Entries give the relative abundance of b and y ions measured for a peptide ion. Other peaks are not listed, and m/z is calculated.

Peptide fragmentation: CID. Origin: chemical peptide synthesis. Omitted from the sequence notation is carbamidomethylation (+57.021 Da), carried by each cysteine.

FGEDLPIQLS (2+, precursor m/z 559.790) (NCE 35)
[
1013.530 : 4% b9
971.504 : 9% y9
914.483 : 19% y8
900.446 : 100% b8
785.440 : 31% y7
772.388 : 67% b7
670.413 : 47% y6
659.304 : 15% b6
562.251 : 1% b5
460.277 : 29% y4
449.167 : 73% b4
347.193 : 45% y3
334.140 : 52% b3
219.134 : 8% y2
205.097 : 24% b2
]

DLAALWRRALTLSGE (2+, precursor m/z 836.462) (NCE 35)
[
1556.891 : 1% y14
1524.865 : 1% b14
1443.807 : 1% y13
1380.811 : 1% b12
1372.770 : 1% y12
1301.732 : 1% y11
1267.727 : 1% b11
1188.648 : 1% y10
1166.679 : 1% b10
1053.595 : 1% b9
1002.569 : 1% y9
982.558 : 2% b8
846.468 : 3% y8
826.457 : 2% b7
778.949 : 100% y14++
762.936 : 7% b14++
734.425 : 3% b13++
722.407 : 3% y13++
690.909 : 2% b12++
690.367 : 1% y7
686.888 : 2% y12++
670.356 : 2% b6
651.370 : 2% y11++
634.367 : 2% b11++
619.330 : 1% y6
594.828 : 2% y10++
583.843 : 1% b10++
527.301 : 1% b9++
506.246 : 1% y5
501.788 : 1% y9++
491.783 : 2% b8++
484.277 : 1% b5
405.198 : 1% y4
371.193 : 2% b4
300.155 : 2% b3
292.114 : 1% y3
]

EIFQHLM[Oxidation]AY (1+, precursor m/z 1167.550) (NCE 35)
[
1038.508 : 5% y8
986.476 : 100% b8
925.424 : 25% y7
915.439 : 65% b7
778.355 : 7% y6
768.404 : 99% b6
655.320 : 38% b5
650.297 : 31% y5
518.261 : 2% b4
513.238 : 2% y4
400.154 : 1% y3
390.202 : 1% b3
]

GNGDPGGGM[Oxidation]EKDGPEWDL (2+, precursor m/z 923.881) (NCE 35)
[
1503.642 : 6% y14
1414.554 : 5% b15
1406.589 : 2% y13
1349.568 : 2% y12
1292.546 : 3% y11
1285.511 : 1% b14
1235.525 : 1% y10
1188.459 : 3% b13
1131.437 : 6% b12
1088.490 : 2% y9
1016.410 : 2% b11
959.447 : 4% y8
895.370 : 1% y17++
888.315 : 3% b10
858.334 : 22% b17++
838.349 : 5% y16++
831.352 : 3% y7
809.838 : 3% y15++
800.820 : 11% b16++
759.273 : 2% b9
752.325 : 100% y14++
716.325 : 5% y6
707.781 : 1% b15++
675.288 : 1% y12++
659.304 : 3% y5
643.259 : 1% b14++
612.237 : 1% b8
562.251 : 1% y4
555.216 : 1% b7
498.194 : 1% b6
441.173 : 1% b5
433.208 : 2% y3
344.120 : 1% b4
]

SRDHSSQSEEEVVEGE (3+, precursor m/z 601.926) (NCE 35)
[
1371.577 : 1% b12
1272.509 : 1% b11
1143.466 : 1% b10
1134.480 : 1% y10
1014.424 : 1% b9
1006.421 : 1% y9
919.389 : 1% y8
885.381 : 1% b8
828.858 : 42% b15++
798.349 : 1% b7
790.346 : 1% y7
780.818 : 13% y14++
735.826 : 100% b13++
670.290 : 1% b6
661.304 : 2% y6
636.758 : 11% b11++
583.258 : 1% b5
532.261 : 3% y5
496.226 : 1% b4
443.194 : 1% b8++
433.193 : 11% y4
399.678 : 1% b7++
359.167 : 1% b3
335.649 : 2% b6++
334.124 : 14% y3
292.133 : 1% b5++
248.617 : 1% b4++
244.140 : 1% b2
205.082 : 11% y2
180.087 : 1% b3++
]

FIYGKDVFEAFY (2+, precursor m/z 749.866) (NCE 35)
[
1351.657 : 1% y11
1317.651 : 10% b11
1238.573 : 25% y10
1170.583 : 100% b10
1099.546 : 28% b9
1075.510 : 10% y9
1018.488 : 2% y8
970.503 : 27% b8
890.393 : 1% y7
823.435 : 29% b7
775.366 : 1% y6
724.366 : 2% b6
676.332 : 19% y11++
676.298 : 19% y5
659.329 : 84% b11++
619.790 : 19% y10++
609.340 : 18% b5
585.795 : 81% b10++
550.277 : 18% b9++
538.258 : 1% y9++
485.755 : 1% b8++
481.245 : 2% b4
424.223 : 5% b3
412.221 : 1% b7++
400.187 : 8% y3
362.687 : 1% b6++
329.150 : 33% y2
261.160 : 8% b2
]

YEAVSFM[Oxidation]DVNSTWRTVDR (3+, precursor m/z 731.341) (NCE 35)
[
1360.573 : 1% b12
1259.525 : 1% b11
1233.633 : 1% y10
1172.493 : 1% b10
1058.450 : 1% b9
1020.522 : 1% y8
1014.976 : 6% y17++
959.382 : 1% b8
950.455 : 100% y16++
933.490 : 1% y7
865.402 : 93% y14++
844.355 : 1% b7
832.442 : 1% y6
821.886 : 17% y13++
748.352 : 7% y12++
697.319 : 1% b6
674.834 : 5% y11++
646.363 : 1% y5
617.320 : 4% y10++
567.786 : 2% y9++
550.251 : 2% b5
510.765 : 1% y8++
490.262 : 1% y4
467.249 : 1% y7++
463.219 : 6% b4
416.725 : 1% y6++
389.214 : 1% y3
364.150 : 11% b3
293.113 : 13% b2
290.146 : 1% y2
]

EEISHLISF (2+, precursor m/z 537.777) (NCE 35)
[
945.504 : 1% y8
909.468 : 21% b8
822.436 : 100% b7
816.461 : 11% y7
709.352 : 7% b6
703.377 : 13% y6
616.345 : 3% y5
596.267 : 2% b5
479.286 : 2% y4
473.256 : 1% y8++
459.209 : 1% b4
455.237 : 10% b8++
411.721 : 2% b7++
408.734 : 2% y7++
372.177 : 1% b3
366.202 : 4% y3
355.179 : 1% b6++
352.192 : 1% y6++
308.676 : 1% y5++
298.637 : 1% b5++
259.092 : 4% b2
253.118 : 96% y2
166.086 : 25% y1
]

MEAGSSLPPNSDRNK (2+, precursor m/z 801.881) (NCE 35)
[
1471.714 : 1% y14
1456.649 : 1% b14
1342.671 : 2% y13
1342.606 : 2% b13
1271.634 : 1% y12
1214.612 : 1% y11
1186.505 : 2% b12
1127.580 : 4% y10
1071.478 : 1% b11
1040.548 : 4% y9
984.445 : 1% b10
927.464 : 100% y8
870.403 : 1% b9
830.411 : 6% y7
773.350 : 2% b8
736.360 : 3% y14++
733.359 : 2% y6
728.828 : 2% b14++
676.297 : 6% b7
671.839 : 23% y13++
671.806 : 23% b13++
636.321 : 5% y12++
619.316 : 3% y5
564.294 : 1% y10++
563.213 : 1% b6
532.284 : 1% y4
476.181 : 2% b5
464.236 : 3% y8++
417.257 : 7% y3
415.709 : 1% y7++
389.149 : 1% b4
332.127 : 3% b3
261.156 : 2% y2
261.090 : 2% b2
]

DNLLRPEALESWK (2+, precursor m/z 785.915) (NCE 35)
[
1424.717 : 14% b12
1341.753 : 1% y11
1238.638 : 20% b11
1228.668 : 2% y10
1151.605 : 34% b10
1115.584 : 4% y9
1022.563 : 12% b9
959.483 : 19% y8
909.479 : 7% b8
862.430 : 1% y7
838.442 : 10% b7
733.388 : 12% y6
728.401 : 100% y12++
709.399 : 2% b6
671.380 : 8% y11++
662.351 : 5% y5
619.822 : 3% b11++
614.838 : 5% y10++
612.346 : 12% b5
576.306 : 3% b10++
558.296 : 2% y9++
549.267 : 5% y4
511.785 : 2% b9++
480.245 : 1% y8++
456.245 : 2% b4
455.243 : 1% b8++
431.719 : 1% y7++
420.224 : 14% y3
367.198 : 1% y6++
355.203 : 1% b6++
343.161 : 3% b3
333.192 : 5% y2
230.077 : 1% b2
]

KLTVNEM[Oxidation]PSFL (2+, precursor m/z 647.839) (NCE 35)
[
1166.576 : 1% y10
1163.577 : 6% b10
1053.492 : 6% y9
1016.508 : 28% b9
952.444 : 5% y8
929.476 : 2% b8
853.376 : 18% y7
832.423 : 100% b7
739.333 : 3% y6
685.388 : 10% b6
610.291 : 12% y5
582.292 : 54% b10++
556.345 : 4% b5
508.758 : 6% b9++
465.242 : 1% b8++
463.255 : 82% y4
442.302 : 21% b4
416.715 : 1% b7++
366.202 : 1% y3
343.234 : 3% b3
343.198 : 3% b6++
279.170 : 15% y2
242.186 : 2% b2
]

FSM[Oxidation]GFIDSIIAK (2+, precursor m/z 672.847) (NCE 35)
[
1198.581 : 9% b11
1197.618 : 3% y11
1127.544 : 12% b10
1110.586 : 16% y10
1014.460 : 8% b9
963.551 : 93% y9
906.529 : 23% y8
901.376 : 3% b8
814.344 : 9% b7
759.461 : 100% y7
699.317 : 12% b6
646.377 : 59% y6
599.313 : 36% y11++
586.233 : 24% b5
555.797 : 95% y10++
531.350 : 21% y5
482.279 : 1% y9++
453.768 : 1% y8++
444.318 : 5% y4
439.165 : 8% b4
382.143 : 8% b3
380.234 : 1% y7++
331.234 : 15% y3
235.108 : 5% b2
218.150 : 8% y2
]

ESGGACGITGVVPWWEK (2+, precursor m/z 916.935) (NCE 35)
[
1703.821 : 1% y16
1686.758 : 2% b16
1616.789 : 1% y15
1559.767 : 1% y14
1557.715 : 3% b15
1502.746 : 1% y13
1431.709 : 5% y12
1371.636 : 3% b14
1271.678 : 9% y11
1214.657 : 3% y10
1185.557 : 1% b13
1101.573 : 30% y9
1088.504 : 41% b12
1000.525 : 19% y8
989.436 : 13% b11
943.504 : 4% y7
890.367 : 2% b10
852.414 : 1% y16++
844.435 : 35% y6
833.346 : 4% b9
808.898 : 4% y15++
780.387 : 1% y14++
751.877 : 1% y13++
745.367 : 100% y5
732.298 : 6% b8
716.358 : 2% y12++
648.314 : 2% y4
636.343 : 1% y11++
619.214 : 1% b7
562.193 : 1% b6
551.290 : 1% y9++
462.235 : 4% y3
402.162 : 1% b5
331.125 : 1% b4
276.155 : 1% y2
]

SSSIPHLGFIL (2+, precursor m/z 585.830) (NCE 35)
[
1083.620 : 1% y10
1039.557 : 15% b10
996.588 : 13% y9
926.473 : 21% b9
909.556 : 13% y8
796.472 : 100% y7
779.405 : 2% b8
722.383 : 3% b7
699.419 : 2% y6
609.299 : 2% b6
562.360 : 4% y5
542.313 : 3% y10++
520.282 : 41% b10++
498.797 : 7% y9++
472.240 : 1% b5
463.740 : 3% b9++
455.281 : 3% y8++
449.276 : 1% y4
398.739 : 2% y7++
392.254 : 1% y3
390.206 : 1% b8++
375.187 : 12% b4
262.103 : 4% b3
245.186 : 6% y2
175.071 : 1% b2
]